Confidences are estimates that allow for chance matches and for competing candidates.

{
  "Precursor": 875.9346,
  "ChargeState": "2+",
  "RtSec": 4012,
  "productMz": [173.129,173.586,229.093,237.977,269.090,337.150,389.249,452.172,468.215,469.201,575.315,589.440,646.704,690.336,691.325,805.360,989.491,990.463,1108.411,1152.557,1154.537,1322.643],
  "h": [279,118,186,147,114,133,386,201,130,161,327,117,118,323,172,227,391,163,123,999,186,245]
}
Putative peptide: SLNNGIYLADDADTLR
Confidence: high, 90%
Modifications: none; Elemental formula: C74H119N21O28; Monoisotopic mass: 1749.8533 Da; Error: +0.7 ppm; Matched intensity: 70%; Bond coverage: 7 of 15; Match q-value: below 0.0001; Neutral mass: 1749.855 Da; Residues whose order the peaks leave open: S1-N4, G5-I6, L8-A9, A12-D13, T14-R16
Marked peaks: 173.13 -> a(2); 229.09 -> int NN; 389.25 -> y(3); 468.22 -> b(5)-18; 469.20 -> b(5)-17; 575.32 -> y(5); 690.34 -> y(6); 805.36 -> y(7); 989.49 -> y(9); 1152.56 -> y(10); 1322.64 -> y(12)

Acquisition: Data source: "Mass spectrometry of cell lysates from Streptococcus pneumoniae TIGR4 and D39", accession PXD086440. Organisms in this study: Streptococcus pneumoniae TIGR4 and Streptococcus pneumoniae D39. The sample: strain: D39; genotype: wild type; material: cell lysate; extract: size-exclusion fractions 4-5, >10 kDa, SDS-PAGE band. Enzyme used for proteolysis: trypsin. For these measurements the instrument was Q Exactive HF.